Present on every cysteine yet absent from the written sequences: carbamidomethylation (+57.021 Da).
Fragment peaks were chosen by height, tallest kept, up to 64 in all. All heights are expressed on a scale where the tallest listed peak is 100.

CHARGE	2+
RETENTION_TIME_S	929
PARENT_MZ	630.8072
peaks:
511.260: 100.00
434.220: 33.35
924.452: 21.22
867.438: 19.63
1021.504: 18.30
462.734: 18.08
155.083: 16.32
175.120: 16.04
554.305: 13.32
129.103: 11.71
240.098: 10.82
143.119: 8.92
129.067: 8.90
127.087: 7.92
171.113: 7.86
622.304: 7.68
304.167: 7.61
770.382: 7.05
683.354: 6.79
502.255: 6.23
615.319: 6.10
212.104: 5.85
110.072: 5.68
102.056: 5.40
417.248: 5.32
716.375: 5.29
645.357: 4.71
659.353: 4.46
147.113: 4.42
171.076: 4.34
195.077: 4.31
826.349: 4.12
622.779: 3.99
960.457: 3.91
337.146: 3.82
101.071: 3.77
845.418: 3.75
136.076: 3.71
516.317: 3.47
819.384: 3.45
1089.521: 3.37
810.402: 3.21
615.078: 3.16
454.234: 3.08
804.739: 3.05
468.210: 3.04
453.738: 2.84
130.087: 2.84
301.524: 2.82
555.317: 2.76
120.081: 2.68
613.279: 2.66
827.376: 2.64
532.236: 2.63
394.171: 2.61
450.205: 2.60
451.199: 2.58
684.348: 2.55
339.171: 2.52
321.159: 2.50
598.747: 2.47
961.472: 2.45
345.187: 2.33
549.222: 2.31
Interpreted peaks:
y1: 175.120
y2: 304.167
y3: 417.248
y4: 554.305
y5: 683.354
y6: 770.382
y7: 867.438
y7++: 434.220
y8: 924.452
y8++: 462.734
y9: 1021.504
y9++: 511.260
b2: 240.098
b3: 337.146
b4: 394.171
y9-H2O++: 502.255
b8-H2O: 826.349
a2: 212.104
PG-CO internal: 127.087
PG internal: 155.083
PSEH internal: 451.199
PGPSE internal: 468.210
imm. Q: 101.071
imm. E: 102.056
imm. H: 110.072
Top candidate: [Gln->pyro-Glu]-QQPGPSEHIER, confident
Calculated mass: 1259.5895 Da
Precursor error: +8.2 ppm
From protein: Vasodilator-stimulated phosphoprotein (VASP, P50552)
Residues: 144-154
Organism: Homo sapiens
Order not shown by the fragments: Q1-Q2

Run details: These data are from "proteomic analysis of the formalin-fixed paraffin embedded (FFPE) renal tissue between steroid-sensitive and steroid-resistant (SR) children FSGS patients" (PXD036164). In terms of species, the sample is from Homo sapiens. Enzyme used for proteolysis: trypsin. Spectra from Q Exactive HF, fragmentation method HCD.